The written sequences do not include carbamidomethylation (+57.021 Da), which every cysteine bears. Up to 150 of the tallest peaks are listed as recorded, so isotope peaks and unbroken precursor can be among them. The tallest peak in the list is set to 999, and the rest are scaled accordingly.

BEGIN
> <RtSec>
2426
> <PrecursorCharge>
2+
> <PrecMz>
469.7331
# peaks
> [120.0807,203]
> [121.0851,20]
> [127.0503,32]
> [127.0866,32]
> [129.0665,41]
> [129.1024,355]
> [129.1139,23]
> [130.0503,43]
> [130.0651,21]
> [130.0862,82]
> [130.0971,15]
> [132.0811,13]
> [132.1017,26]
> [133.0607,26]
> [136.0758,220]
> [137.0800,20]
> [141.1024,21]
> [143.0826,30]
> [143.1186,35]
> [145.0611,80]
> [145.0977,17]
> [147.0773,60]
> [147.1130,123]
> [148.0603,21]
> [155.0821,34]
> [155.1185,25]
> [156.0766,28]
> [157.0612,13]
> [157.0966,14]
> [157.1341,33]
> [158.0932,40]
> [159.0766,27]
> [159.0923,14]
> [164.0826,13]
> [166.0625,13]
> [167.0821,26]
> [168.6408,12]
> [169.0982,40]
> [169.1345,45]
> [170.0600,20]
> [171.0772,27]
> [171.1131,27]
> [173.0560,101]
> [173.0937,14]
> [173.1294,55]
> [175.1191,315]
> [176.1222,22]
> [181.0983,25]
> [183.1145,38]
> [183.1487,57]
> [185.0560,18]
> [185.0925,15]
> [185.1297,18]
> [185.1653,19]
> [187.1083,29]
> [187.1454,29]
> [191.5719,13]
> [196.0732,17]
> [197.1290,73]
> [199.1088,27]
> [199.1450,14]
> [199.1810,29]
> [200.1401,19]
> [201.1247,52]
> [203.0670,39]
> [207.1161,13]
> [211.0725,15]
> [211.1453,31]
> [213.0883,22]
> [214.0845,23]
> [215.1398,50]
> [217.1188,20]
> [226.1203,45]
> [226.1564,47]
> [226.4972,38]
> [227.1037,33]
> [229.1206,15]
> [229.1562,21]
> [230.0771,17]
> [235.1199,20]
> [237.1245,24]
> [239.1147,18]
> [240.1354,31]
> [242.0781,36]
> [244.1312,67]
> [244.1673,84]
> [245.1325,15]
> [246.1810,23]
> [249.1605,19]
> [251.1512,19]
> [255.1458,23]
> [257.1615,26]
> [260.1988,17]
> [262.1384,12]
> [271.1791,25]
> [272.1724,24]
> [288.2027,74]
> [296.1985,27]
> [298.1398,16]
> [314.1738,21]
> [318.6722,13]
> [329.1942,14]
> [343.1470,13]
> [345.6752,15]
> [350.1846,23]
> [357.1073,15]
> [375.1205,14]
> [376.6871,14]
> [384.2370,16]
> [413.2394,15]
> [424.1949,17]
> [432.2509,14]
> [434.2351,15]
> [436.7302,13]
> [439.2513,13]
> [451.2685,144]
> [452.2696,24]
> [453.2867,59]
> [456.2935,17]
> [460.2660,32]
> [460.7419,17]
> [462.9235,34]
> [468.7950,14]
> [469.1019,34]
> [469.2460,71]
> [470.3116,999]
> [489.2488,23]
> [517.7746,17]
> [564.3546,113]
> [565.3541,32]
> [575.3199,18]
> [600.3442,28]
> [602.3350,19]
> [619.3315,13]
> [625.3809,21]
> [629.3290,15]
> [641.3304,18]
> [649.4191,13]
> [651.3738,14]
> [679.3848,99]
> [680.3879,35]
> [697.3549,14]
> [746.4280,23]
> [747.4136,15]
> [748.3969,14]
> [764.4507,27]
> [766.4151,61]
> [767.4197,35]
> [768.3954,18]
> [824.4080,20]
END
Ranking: {"DGSDIYLR": 0.65, "DGSDLYLR": 0.30}
The sequence fits with Ile and with Leu.
Precursor neutral mass: 937.452 Da
Annotation, assuming the first: 175.1191 (y1 +R), 288.2027 (y2 +L), 451.2685 (y3 +Y), 564.3546 (y4 +I), 679.3848 (y5 +D), 766.4151 (y6 +S), 173.0560 (b2 +DG), 375.1205 (b4 +SD), 158.0932 (y1-NH3), 271.1791 (y2-NH3), 434.2351 (y3-NH3), 748.3969 (y6-H2O), 242.0781 (b3-H2O), 357.1073 (b4-H2O), 145.0611 (a2), 129.1139 (Imm-R), 136.0758 (Imm-Y), 137.0800 (Imm-Y iso1), 176.1222 (y1 iso1), 452.2696 (y3 iso1), 565.3541 (y4 iso1), 680.3879 (y5 iso1), 767.4197 (y6 iso1)

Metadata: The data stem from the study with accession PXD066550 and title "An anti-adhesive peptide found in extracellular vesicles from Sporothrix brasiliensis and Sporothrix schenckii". The biological source of the sample is Sporothrix sp. The proteins underwent trypsin digestion. Instrument = Orbitrap Exploris 480; fragmentation = HCD.